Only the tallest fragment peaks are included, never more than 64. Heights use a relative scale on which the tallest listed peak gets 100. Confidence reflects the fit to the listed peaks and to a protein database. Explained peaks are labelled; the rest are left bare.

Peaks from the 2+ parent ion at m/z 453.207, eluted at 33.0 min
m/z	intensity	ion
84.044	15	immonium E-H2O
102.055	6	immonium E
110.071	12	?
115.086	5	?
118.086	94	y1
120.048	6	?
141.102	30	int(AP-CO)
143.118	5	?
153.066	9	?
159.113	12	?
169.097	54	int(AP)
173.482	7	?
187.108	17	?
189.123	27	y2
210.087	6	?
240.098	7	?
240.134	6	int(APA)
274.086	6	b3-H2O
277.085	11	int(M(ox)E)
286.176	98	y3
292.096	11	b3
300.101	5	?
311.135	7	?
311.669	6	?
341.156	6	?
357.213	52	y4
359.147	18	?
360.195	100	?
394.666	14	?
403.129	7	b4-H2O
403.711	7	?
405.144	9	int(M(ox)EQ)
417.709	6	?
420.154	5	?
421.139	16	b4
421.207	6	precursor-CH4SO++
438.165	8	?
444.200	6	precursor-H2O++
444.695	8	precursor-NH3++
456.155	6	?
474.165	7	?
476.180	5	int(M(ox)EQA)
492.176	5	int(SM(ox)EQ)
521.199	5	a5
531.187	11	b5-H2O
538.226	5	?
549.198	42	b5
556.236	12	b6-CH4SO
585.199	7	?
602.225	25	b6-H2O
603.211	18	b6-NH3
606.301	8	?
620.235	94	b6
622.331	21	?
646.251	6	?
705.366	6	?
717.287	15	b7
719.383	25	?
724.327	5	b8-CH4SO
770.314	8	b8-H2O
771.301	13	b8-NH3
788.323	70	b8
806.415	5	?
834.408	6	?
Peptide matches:
  GSM(ox)EQAPAV (prob. 99%)
Mods: oxidation on M3; Chemical formula: C36H60N10O15S; Theoretical neutral mass: 904.3960 Da; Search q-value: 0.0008; Neutral mass: 904.399 Da; Residues the ladder does not order: G1-M3

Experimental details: Sample species: Homo sapiens. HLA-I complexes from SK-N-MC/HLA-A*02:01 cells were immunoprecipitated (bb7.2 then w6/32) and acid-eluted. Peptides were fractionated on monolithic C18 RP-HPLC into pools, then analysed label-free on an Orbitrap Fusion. Recorded for this sample: run type: fraction series; strain: SK-N-MC expressing HLA-A*02:01; material: cells; health: Ewing sarcoma; treatment: interferon gamma; dose: 100 IU/mL; time: 24 h; extract: HLA class I peptides (bb7.2 immunoprecipitation); fraction: 1. Protease treatment was omitted before the peptides were measured. Fragment spectra were generated by HCD and measured on Orbitrap Fusion.